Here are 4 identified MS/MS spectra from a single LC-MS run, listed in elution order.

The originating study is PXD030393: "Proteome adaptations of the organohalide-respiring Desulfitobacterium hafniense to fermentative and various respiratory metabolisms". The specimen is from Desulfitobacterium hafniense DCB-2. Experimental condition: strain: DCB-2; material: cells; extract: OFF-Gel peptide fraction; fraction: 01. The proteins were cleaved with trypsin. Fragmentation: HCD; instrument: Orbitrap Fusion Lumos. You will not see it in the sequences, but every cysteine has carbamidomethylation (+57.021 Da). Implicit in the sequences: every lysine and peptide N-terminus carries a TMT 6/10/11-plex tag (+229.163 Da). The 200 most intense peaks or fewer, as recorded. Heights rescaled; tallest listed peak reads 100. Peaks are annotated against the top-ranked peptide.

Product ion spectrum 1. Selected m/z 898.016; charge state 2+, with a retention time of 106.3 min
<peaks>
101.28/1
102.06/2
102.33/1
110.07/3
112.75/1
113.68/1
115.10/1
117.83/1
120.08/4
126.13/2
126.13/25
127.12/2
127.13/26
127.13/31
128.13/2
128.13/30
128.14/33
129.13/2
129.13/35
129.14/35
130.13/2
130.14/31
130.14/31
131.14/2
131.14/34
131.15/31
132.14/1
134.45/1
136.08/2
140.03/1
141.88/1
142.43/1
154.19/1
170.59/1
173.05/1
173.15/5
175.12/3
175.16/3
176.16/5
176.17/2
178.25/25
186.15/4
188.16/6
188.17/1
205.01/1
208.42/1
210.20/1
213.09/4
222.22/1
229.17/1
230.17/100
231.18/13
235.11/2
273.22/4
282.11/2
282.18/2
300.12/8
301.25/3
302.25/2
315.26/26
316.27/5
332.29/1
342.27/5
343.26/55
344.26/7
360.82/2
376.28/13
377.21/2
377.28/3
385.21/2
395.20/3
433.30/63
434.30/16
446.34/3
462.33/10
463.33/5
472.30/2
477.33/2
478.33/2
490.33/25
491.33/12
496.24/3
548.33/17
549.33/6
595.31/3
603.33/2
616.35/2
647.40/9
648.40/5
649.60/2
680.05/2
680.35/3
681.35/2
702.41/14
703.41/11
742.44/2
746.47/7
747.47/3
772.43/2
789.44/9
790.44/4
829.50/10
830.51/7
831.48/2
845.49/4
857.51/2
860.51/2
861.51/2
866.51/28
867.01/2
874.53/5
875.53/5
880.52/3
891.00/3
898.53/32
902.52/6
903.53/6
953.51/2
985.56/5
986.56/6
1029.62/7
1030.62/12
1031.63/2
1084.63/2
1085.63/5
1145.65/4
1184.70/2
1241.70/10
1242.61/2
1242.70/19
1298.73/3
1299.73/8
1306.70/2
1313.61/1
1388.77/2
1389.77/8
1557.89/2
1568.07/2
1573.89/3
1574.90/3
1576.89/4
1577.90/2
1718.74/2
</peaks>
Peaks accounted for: 376.28 y1 +K, 433.30 y2 +G, 548.33 y3 +D, 647.40 y4 +V, 746.47 y5 +V, 343.26 b1 +I, 490.33 b2 +F, 702.41 b4 +PD, 789.44 b5 +S, 902.52 b6 +L, 829.50 y6-CH4SO, 1029.62 y8-CH4SO, 1241.70 y10-CH4SO, 1388.77 y11-CH4SO, 985.56 b7-CH4SO, 1084.63 b8-CH4SO, 1298.73 b10-CH4SO, 315.26 a1, 462.33 a2, 874.53 a6, 282.11 PDS-H2O internal, 300.12 PDS internal, 120.08 imm(F), 230.17 cleaved tag, 126.13 reporter, 126.13 reporter, 127.12 reporter, 127.13 reporter, 127.13 reporter, 128.13 reporter, 128.13 reporter, 128.14 reporter, 129.13 reporter, 129.13 reporter, 129.14 reporter, 130.13 reporter, 130.14 reporter, 130.14 reporter, 131.14 reporter, 131.14 reporter, 131.15 reporter, 132.14 reporter isotope, 231.18 cleaved tag isotope, 316.27 a1 isotope, 344.26 b1 isotope, 377.28 y1 isotope, 434.30 y2 isotope, 463.33 a2 isotope, 491.33 b2 isotope, 549.33 y3 isotope, 648.40 y4 isotope, 703.41 b4 isotope, 747.47 y5 isotope, 790.44 b5 isotope, 830.51 y6-CH4SO isotope, 875.53 a6 isotope, 903.53 b6 isotope
Top candidate: IFPDSLM[Oxidation]VVDGK - 99%
Modifications: oxidation on M7
Neutral mass: 1794.017 Da
Order not shown by the fragments: P3-D4

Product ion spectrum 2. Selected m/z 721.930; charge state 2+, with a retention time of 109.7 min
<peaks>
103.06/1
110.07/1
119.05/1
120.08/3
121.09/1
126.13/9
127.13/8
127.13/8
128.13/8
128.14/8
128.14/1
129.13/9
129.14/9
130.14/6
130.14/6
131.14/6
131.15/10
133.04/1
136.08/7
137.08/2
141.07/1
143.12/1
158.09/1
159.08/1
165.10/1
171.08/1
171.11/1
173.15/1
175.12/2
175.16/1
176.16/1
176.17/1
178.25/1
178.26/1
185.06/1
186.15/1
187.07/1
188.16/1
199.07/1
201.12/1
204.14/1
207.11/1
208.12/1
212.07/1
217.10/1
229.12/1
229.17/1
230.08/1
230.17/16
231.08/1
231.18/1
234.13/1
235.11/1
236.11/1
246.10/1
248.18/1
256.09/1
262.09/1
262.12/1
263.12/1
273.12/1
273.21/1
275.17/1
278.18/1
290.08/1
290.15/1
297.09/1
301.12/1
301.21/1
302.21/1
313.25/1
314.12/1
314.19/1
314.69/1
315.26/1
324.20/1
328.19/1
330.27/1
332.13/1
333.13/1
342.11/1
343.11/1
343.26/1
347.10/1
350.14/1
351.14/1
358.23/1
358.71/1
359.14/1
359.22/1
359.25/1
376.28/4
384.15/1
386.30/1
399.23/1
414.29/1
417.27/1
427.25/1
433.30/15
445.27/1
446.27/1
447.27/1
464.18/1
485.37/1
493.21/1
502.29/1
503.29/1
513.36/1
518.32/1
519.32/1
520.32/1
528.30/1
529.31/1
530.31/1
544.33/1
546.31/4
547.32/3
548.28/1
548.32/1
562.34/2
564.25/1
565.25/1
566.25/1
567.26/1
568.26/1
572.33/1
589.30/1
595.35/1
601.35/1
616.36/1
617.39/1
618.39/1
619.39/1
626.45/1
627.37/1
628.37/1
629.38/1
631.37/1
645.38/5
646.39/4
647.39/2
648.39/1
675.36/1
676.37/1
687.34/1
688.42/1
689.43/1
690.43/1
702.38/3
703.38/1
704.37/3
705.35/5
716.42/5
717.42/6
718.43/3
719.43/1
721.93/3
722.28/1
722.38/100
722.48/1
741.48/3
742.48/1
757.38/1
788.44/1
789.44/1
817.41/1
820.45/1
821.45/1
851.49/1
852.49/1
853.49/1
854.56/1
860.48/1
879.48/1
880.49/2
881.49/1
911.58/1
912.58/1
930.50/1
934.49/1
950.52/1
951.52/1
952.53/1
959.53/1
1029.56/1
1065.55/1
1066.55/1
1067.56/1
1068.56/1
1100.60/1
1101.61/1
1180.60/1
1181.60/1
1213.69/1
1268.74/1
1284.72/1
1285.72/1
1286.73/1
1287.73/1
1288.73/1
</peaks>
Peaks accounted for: 175.12 y1 +R, 290.15 y2 +D, 589.30 y5 +GLE, 702.38 y6 +L, 817.41 y7 +D, 930.50 y8 +L, 1029.56 y9 +V, 1100.60 y10 +A, 343.26 b1 +L, 414.29 b2 +A, 513.36 b3 +V, 626.45 b4 +L, 741.48 b5 +D, 854.56 b6 +L, 911.58 b7 +G, 1268.74 b10 +LED, 158.09 y1-NH3, 273.12 y2-NH3, 315.26 a1, 386.30 a2, 485.37 a3, 721.93 precursor²⁺, 230.17 cleaved tag, 126.13 reporter, 127.13 reporter, 127.13 reporter, 128.13 reporter, 128.14 reporter, 128.14 reporter, 129.13 reporter, 129.14 reporter, 130.14 reporter, 130.14 reporter, 131.14 reporter, 131.15 reporter, 231.18 cleaved tag isotope, 703.38 y6 isotope, 742.48 b5 isotope, 912.58 b7 isotope, 1101.61 y10 isotope
Top candidate: LAVLDLGLEDR - 90%
Modifications: only the fixed ones
Neutral mass: 1441.845 Da
Order not shown by the fragments: L8-E9

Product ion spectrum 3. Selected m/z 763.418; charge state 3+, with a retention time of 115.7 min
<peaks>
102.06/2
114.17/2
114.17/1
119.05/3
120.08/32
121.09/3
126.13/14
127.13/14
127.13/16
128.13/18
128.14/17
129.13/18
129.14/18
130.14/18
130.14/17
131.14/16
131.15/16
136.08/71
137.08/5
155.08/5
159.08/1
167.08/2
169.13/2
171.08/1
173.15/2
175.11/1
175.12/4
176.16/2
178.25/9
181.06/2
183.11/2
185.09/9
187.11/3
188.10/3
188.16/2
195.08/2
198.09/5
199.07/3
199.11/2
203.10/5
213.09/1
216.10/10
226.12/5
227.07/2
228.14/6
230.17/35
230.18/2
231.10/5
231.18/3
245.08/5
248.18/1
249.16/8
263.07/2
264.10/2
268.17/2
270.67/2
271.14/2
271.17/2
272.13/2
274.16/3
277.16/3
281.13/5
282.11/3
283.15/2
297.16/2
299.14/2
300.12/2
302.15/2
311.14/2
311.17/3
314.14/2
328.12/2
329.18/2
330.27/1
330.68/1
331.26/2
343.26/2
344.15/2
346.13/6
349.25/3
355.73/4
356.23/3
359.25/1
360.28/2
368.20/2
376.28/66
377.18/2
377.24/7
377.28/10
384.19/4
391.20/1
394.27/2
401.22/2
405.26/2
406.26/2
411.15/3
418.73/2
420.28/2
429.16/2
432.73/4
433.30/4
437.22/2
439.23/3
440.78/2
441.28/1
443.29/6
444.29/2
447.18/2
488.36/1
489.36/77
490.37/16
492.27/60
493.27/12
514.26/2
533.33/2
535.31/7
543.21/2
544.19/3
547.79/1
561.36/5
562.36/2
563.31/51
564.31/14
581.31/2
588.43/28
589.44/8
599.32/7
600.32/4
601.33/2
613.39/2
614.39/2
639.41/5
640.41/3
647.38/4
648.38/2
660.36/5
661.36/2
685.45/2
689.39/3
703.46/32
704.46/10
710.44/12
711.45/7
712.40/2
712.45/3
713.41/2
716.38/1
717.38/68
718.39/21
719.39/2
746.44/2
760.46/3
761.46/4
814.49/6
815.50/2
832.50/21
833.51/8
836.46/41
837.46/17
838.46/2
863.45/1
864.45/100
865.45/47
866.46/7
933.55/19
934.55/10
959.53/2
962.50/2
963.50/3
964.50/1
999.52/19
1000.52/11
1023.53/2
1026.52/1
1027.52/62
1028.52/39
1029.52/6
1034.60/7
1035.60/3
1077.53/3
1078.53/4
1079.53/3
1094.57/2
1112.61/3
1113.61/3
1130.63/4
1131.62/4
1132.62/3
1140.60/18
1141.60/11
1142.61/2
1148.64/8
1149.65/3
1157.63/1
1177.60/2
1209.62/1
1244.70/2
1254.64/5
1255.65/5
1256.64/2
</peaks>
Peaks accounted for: 376.28 y1 +K, 489.36 y2 +L, 588.43 y3 +V, 703.46 y4 +D, 832.50 y5 +E, 933.55 y6 +T, 1034.60 y7 +T, 1148.64 y8 +N, 377.24 b1 +F, 492.27 b2 +D, 563.31 b3 +A, 660.36 b4 +P, 717.38 b5 +G, 864.45 b6 +F, 1027.52 b7 +Y, 1140.60 b8 +L, 1254.64 b9 +N, 359.25 y1-NH3, 685.45 y4-H2O, 814.49 y5-H2O, 1130.63 y8-H2O, 1131.62 y8-NH3, 1244.70 y9-NH3, 349.25 a1, 535.31 a3, 689.39 a5, 836.46 a6, 999.52 a7, 1112.61 a8, 155.08 PG internal, 175.11 TT-CO internal, 185.09 TT-H2O internal, 188.10 NT-CO internal, 198.09 NT-H2O internal, 203.10 TT internal, 213.09 TE-H2O internal, 216.10 NT internal, 226.12 APG internal, 227.07 ED-H2O internal, 228.14 LN internal, 231.10 TE internal, 245.08 ED internal, 249.16 YL-CO internal, 277.16 YL internal, 283.15 FY-CO internal, 302.15 PGF internal, 311.14 FY internal, 311.17 LNT-H2O internal, 328.12 TED-H2O internal, 329.18 LNT internal, 344.15 EDV internal, 346.13 TED internal, 391.20 YLN internal, 447.18 TTED internal, 102.06 imm(E), 120.08 imm(F), 136.08 imm(Y), 230.17 cleaved tag, 126.13 reporter, 127.13 reporter, 127.13 reporter, 128.13 reporter, 128.14 reporter, 129.13 reporter, 129.14 reporter, 130.14 reporter, 130.14 reporter, 131.14 reporter, 131.15 reporter, 121.09 imm(F) isotope, 137.08 imm(Y) isotope, 231.18 cleaved tag isotope, 377.28 y1 isotope, 490.37 y2 isotope, 493.27 b2 isotope, 564.31 b3 isotope, 589.44 y3 isotope, 661.36 b4 isotope, 704.46 y4 isotope, 718.39 b5 isotope, 719.39 b5 2nd isotope, 815.50 y5-H2O isotope, 833.51 y5 isotope, 837.46 a6 isotope, 838.46 a6 2nd isotope, 865.45 b6 isotope, 866.46 b6 2nd isotope, 934.55 y6 isotope, 1000.52 a7 isotope, 1028.52 b7 isotope, 1029.52 b7 2nd isotope, 1035.60 y7 isotope, 1113.61 a8 isotope, 1132.62 y8-NH3 isotope, 1141.60 b8 isotope, 1142.61 b8 2nd isotope, 1149.65 y8 isotope, 1255.65 b9 isotope, 1256.64 b9 2nd isotope
Top candidate: FDAPGFYLNTTEDVLK - 99%
Modifications: only the fixed ones
Neutral mass: 2287.232 Da
Order not shown by the fragments: none

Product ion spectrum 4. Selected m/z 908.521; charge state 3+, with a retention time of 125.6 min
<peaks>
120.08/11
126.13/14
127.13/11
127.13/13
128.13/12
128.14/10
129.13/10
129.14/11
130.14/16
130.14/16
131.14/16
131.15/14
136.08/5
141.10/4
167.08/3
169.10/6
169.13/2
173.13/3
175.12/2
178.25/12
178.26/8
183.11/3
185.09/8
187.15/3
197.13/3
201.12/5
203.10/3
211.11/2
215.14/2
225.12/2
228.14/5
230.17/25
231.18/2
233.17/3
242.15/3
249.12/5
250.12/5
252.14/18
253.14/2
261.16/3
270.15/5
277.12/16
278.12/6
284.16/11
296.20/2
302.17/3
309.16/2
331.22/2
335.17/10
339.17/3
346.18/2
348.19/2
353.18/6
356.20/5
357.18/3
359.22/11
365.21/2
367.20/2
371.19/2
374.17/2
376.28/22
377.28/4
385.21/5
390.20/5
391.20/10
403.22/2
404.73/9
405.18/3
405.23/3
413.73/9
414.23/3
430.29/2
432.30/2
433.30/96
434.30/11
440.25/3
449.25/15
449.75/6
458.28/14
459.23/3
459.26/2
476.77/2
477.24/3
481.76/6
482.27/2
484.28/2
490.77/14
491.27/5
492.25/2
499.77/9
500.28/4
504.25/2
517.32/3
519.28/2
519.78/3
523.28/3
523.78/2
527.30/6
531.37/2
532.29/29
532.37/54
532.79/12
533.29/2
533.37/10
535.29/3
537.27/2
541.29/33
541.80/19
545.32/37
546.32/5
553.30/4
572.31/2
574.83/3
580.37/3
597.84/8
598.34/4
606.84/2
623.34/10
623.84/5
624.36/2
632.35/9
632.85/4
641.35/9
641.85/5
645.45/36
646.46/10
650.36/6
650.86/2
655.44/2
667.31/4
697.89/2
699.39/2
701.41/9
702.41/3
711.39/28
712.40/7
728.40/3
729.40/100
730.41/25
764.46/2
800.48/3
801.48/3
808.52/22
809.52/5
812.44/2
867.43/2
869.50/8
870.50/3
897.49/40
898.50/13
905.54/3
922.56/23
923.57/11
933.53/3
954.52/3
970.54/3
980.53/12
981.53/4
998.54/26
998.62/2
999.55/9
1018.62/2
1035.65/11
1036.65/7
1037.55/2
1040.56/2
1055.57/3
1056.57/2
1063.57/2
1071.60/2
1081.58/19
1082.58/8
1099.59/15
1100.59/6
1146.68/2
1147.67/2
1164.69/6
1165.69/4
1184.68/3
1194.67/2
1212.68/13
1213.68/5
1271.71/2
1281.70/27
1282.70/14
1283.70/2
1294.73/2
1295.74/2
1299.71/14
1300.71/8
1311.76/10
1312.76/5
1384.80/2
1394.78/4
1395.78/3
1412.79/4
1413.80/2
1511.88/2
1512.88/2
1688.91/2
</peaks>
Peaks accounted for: 376.28 y1 +K, 433.30 y2 +G, 532.37 y3 +V, 645.45 y4 +L, 808.52 y5 +Y, 922.56 y6 +N, 1035.65 y7 +L, 1164.69 y8 +E, 1311.76 y9 +F, 1511.88 y11 +SI, 359.22 b1 +E, 458.28 b2 +V, 545.32 b3 +S, 729.40 b5 +PS, 897.49 b7 +PA, 998.54 b8 +T, 1099.59 b9 +T, 1212.68 b10 +L, 1299.71 b11 +S, 1412.79 b12 +I, 1688.91 b14 +FE, 905.54 y6-NH3, 1018.62 y7-NH3, 1146.68 y8-H2O, 1147.67 y8-NH3, 1294.73 y9-NH3, 527.30 b3-H2O, 624.36 b4-H2O, 711.39 b5-H2O, 980.53 b8-H2O, 1081.58 b9-H2O, 1194.67 b10-H2O, 1281.70 b11-H2O, 1394.78 b12-H2O, 331.22 a1, 430.29 a2, 517.32 a3, 701.41 a5, 869.50 a7, 970.54 a8, 1071.60 a9, 1184.68 a10, 1271.71 a11, 1384.80 a12, 141.10 PA-CO internal, 167.08 SP-H2O internal, 169.10 PA internal, 173.13 LS-CO internal, 183.11 LS-H2O internal, 185.09 SP internal, 187.15 TL-CO internal, 197.13 TL-H2O internal, 201.12 LS internal, 203.10 TT internal, 215.14 TL internal, 228.14 LN internal, 233.17 IF-CO internal, 249.12 FE-CO internal, 250.12 NY-CO internal, 252.14 PAT-H2O internal, 261.16 IF internal, 270.15 PAT internal, 277.12 FE internal, 278.12 NY internal, 284.16 VSP internal, 302.17 TLS internal, 339.17 ELN-H2O internal, 348.19 SIF internal, 353.18 PSPA internal, 357.18 ELN internal, 371.19 VSPS internal, 390.20 IFE internal, 391.20 LNY internal, 403.22 TTLS internal, 477.24 SIFE internal, 484.28 PATTL internal, 504.25 FELN internal, 120.08 imm(F), 136.08 imm(Y), 230.17 cleaved tag, 126.13 reporter, 127.13 reporter, 127.13 reporter, 128.13 reporter, 128.14 reporter, 129.13 reporter, 129.14 reporter, 130.14 reporter, 130.14 reporter, 131.14 reporter, 131.15 reporter, 231.18 cleaved tag isotope, 253.14 PAT-H2O internal isotope, 377.28 y1 isotope, 434.30 y2 isotope, 533.37 y3 isotope, 546.32 b3 isotope, 646.46 y4 isotope, 702.41 a5 isotope, 712.40 b5-H2O isotope, 730.41 b5 isotope, 809.52 y5 isotope, 870.50 a7 isotope, 898.50 b7 isotope, 923.57 y6 isotope, 981.53 b8-H2O isotope, 999.55 b8 isotope, 1036.65 y7 isotope, 1082.58 b9-H2O isotope, 1100.59 b9 isotope, 1165.69 y8 isotope, 1213.68 b10 isotope, 1282.70 b11-H2O isotope, 1283.70 b11-H2O 2nd isotope, 1295.74 y9-NH3 isotope, 1300.71 b11 isotope, 1312.76 y9 isotope, 1395.78 b12-H2O isotope, 1413.80 b12 isotope, 1512.88 y11 isotope
Top candidate: EVSPSPATTLSIFELNYLVGK - 99%
Modifications: only the fixed ones
Neutral mass: 2722.541 Da
Order not shown by the fragments: P4-S5, P6-A7